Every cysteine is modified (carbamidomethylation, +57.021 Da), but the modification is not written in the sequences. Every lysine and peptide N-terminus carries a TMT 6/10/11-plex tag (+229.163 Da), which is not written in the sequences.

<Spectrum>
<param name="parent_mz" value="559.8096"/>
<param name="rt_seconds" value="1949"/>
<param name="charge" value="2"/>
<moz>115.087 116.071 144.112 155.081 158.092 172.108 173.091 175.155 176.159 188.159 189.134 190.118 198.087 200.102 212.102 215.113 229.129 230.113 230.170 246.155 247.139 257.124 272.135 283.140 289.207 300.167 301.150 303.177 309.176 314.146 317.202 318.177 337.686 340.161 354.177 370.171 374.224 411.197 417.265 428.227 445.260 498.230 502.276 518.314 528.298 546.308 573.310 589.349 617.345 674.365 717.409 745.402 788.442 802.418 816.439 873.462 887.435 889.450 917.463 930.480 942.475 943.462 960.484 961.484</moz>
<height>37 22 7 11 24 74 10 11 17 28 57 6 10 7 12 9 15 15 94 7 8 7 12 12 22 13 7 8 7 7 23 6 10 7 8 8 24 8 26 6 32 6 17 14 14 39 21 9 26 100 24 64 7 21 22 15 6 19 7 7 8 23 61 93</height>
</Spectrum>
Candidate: SGATAGAAGGR(+14.02) - 0.90
Chemical formula: C42[13C]4H80N15[15N]O16; Calculated monoisotopic mass: 1117.6043 Da; Explained intensity: 63%; Protein match: T-complex protein 1 subunit delta (CCT4, P50991); Protein positions: 9-19; Precursor neutral mass: 1117.605 Da
Identified fragments: 155.081 is int. AT-H2O, 172.108 is y1-NH3, 173.091 is int. AT, 189.134 is y1, 200.102 is int. AGA, 212.102 is int. GAT-H2O, 229.129 is y2-NH3, 230.113 is int. GAT, 230.170 is intact tag, 246.155 is y2, 257.124 is int. GAAG, 289.207 is a1, 301.150 is int. GATA, 303.177 is y3, 317.202 is b1, 374.224 is b2, 417.265 is a3, 428.227 is y5-NH3, 445.260 is b3, 502.276 is y6, 518.314 is a4, 528.298 is b4-H2O, 546.308 is b4, 573.310 is y7, 589.349 is a5, 617.345 is b5, 674.365 is b6, 717.409 is a7, 745.402 is b7, 788.442 is a8, 802.418 is y10, 816.439 is b8, 873.462 is b9, 930.480 is b10

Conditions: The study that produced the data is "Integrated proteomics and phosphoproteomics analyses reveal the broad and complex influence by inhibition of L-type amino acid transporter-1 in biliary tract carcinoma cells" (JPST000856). Derived from Homo sapiens. Sample details: strain: KKU-213; material: biliary tract cancer cells; extract: whole proteome. The protease here was trypsin. Acquisition was done on Q Exactive.